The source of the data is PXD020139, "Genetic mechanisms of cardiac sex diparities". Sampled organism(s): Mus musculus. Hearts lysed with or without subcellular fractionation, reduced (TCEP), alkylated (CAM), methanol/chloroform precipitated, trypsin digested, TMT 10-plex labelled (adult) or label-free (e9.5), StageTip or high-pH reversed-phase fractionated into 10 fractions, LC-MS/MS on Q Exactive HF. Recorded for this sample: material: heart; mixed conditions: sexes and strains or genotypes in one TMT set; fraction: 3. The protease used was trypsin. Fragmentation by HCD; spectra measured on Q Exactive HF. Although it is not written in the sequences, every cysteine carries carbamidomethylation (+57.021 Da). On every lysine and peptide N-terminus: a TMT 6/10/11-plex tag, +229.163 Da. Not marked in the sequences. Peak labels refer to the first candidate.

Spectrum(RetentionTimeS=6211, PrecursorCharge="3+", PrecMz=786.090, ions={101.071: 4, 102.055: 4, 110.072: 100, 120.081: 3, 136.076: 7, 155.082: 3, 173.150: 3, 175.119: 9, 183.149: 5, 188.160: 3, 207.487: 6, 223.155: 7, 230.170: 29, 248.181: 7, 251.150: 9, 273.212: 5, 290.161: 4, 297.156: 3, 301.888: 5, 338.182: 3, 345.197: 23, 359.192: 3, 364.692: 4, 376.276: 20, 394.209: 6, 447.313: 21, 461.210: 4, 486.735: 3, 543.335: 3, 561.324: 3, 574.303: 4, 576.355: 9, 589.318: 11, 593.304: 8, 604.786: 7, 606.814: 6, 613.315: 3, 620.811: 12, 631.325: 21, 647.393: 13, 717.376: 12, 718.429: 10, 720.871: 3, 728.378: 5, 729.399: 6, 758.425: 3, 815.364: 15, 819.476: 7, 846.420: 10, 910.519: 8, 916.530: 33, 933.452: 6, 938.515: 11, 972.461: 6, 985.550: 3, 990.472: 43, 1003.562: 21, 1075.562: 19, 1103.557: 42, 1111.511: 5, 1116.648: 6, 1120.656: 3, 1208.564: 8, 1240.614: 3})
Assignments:
- 376.276: y1
- 447.313: y2
- 576.355: y3
- 647.393: y4
- 718.429: y5
- 819.476: y6
- 916.530: y7
- 1003.562: y8
- 1116.648: y9
- 345.197: b1
- 589.318: b3
- 717.376: b4
- 846.420: b5
- 933.452: b6
- 990.472: b7
- 1103.557: b8
- 1240.614: b9
- 620.811: b9²⁺
- 720.871: b11²⁺
- 985.550: y8-H2O
- 972.461: b7-H2O
- 561.324: a3
- 1075.562: a8
- 223.155: int. LH-CO
- 251.150: int. LH
- 338.182: int. HLS
- 101.071: Imm-Q
- 102.055: Imm-E
- 110.072: Imm-H
- 120.081: Imm-F
- 230.170: tag ion
Putative peptide: DPFQESGLHLSPTAAEAK - 99%
Modifications: only the fixed ones
Formula: C99[13C]8H168N24[15N]2O33
Backbone bonds with an ion: 16 of 17
Taxon: Mus musculus
Stretches of unproven order: P2-F3